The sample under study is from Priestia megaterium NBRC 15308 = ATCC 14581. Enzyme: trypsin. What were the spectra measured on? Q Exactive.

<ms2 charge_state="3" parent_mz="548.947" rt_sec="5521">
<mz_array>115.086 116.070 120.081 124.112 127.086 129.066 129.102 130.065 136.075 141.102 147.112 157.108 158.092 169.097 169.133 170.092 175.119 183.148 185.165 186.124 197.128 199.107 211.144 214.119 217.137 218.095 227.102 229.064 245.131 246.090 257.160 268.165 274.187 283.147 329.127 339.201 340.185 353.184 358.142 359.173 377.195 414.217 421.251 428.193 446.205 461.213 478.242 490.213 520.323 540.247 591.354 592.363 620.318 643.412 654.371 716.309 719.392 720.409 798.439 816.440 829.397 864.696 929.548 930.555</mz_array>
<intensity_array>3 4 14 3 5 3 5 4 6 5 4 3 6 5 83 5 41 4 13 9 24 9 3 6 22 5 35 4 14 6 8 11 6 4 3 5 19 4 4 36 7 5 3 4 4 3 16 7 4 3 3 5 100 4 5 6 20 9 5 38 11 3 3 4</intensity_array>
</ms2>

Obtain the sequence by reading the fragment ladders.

Precursor neutral mass is 1643.819 Da (m/z 548.947, charge state 3+).

Here is the y series, read from the C-terminus and starting from water plus a proton (19.018):
y1 175.119: +156.101 = R
y2 274.187: +99.068 = V
y3 377.195: +103.008 = C
y4 478.242: +101.047 = T
y6 620.318: +142.076 = a gap consistent with A + A
y7 719.392: +99.074 = V
y8 816.440: +97.048 = P
From the last y ion to the whole peptide (MH+): 828.39 = a gap of unknown composition

b-ion series, N-terminus onward, starting at 1.007 (a proton):
b2 245.131: +244.124 = a gap (could be F + P, or L/I + M, in either order)
b3 359.173: +114.042 = N
b4 490.213: +131.040 = M
b6 716.309: +226.096 = a gap (could be E + P, in either order)
b7 829.397: +113.088 = L/I

These steps get as far as {244.124}NM{226.096}LPV{142.076}TCVR, leaving the gaps open. I and L are not distinguished.

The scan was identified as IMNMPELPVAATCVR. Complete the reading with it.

244.124 = IM (calculated 244.125)
226.096 = PE (calculated 226.095)
142.076 = AA (calculated 142.074)
Its calculated mass is 1643.820 Da, and the precursor gives 1643.819.

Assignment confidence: 99%
Annotated peaks:
| m/z | ion |
|---|---|
| 157.11 | y1-H2O |
| 158.09 | y1-NH3 |
| 169.13 | PV-CO internal |
| 175.12 | y1 |
| 183.15 | LP-CO internal |
| 197.13 | PV internal |
| 199.11 | PE-CO internal |
| 211.14 | LP internal |
| 217.14 | a2 |
| 218.10 | MN-CO internal |
| 227.10 | PE internal |
| 245.13 | b2 |
| 246.09 | MN internal |
| 257.16 | y2-NH3 |
| 268.17 | PVA internal |
| 274.19 | y2 |
| 339.20 | PVAA internal |
| 340.19 | PEL internal |
| 358.14 | MPE internal |
| 359.17 | b3 |
| 377.20 | y3 |
| 461.21 | y4-NH3 |
| 478.24 | y4 |
| 490.21 | b4 |
| 620.32 | y6 |
| 716.31 | b6 |
| 719.39 | y7 |
| 798.44 | y8-H2O |
| 816.44 | y8 |
| 829.40 | b7 |